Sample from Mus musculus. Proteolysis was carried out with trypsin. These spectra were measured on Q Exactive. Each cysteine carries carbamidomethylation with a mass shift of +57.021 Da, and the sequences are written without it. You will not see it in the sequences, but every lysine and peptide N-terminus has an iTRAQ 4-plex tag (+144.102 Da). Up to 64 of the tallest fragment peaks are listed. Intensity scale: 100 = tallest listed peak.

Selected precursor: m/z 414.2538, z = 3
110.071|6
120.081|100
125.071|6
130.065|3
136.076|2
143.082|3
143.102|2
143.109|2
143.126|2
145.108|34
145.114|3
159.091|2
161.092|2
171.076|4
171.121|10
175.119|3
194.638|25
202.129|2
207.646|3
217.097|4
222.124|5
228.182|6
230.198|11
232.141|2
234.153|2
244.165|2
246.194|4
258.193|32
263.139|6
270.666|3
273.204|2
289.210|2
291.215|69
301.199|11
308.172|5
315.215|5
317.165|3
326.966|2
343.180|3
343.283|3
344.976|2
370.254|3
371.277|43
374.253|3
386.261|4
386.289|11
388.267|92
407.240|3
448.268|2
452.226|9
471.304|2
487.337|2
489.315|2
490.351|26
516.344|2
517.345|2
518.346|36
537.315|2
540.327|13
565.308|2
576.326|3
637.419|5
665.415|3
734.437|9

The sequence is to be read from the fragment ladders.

Precursor neutral mass is 1239.740 Da (m/z 414.2538, charge state 3+).

y ions read from the C-terminal end; the starting point is water plus a proton (19.018):
y1 291.215: +272.197 = K(+144.10)
y2 388.267: +97.052 = P
y3 489.315: +101.048 = T
From the final y ion to the whole peptide (MH+): 751.43 = unidentified residues

b ions: N-terminus first, starting mass one proton (1.007):
b1 258.193: +257.186 = L/I with the terminal +144.10
b2 371.277: +113.084 = L/I
b3 518.346: +147.069 = F
b4 665.415: +147.069 = F

Across the two ladders, b 665.415 to the complement of y 489.315: 87.02 = S

Peptide matched to the spectrum: ILFFSTPK, computed mass 1239.747 Da. Caveat: nothing in these steps tells L from I.

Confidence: 99%
Labelled peaks: [(120.081, "Imm-F"), (145.108, "intact tag"), (194.638, "y2^2"), (230.198, "a1"), (258.193, "b1"), (273.204, "y1-H2O"), (291.215, "y1"), (343.283, "a2"), (370.254, "y2-H2O"), (371.277, "b2"), (388.267, "y2"), (471.304, "y3-H2O"), (489.315, "y3"), (490.351, "a3"), (518.346, "b3"), (637.419, "a4"), (665.415, "b4"), (734.437, "b5-H2O")]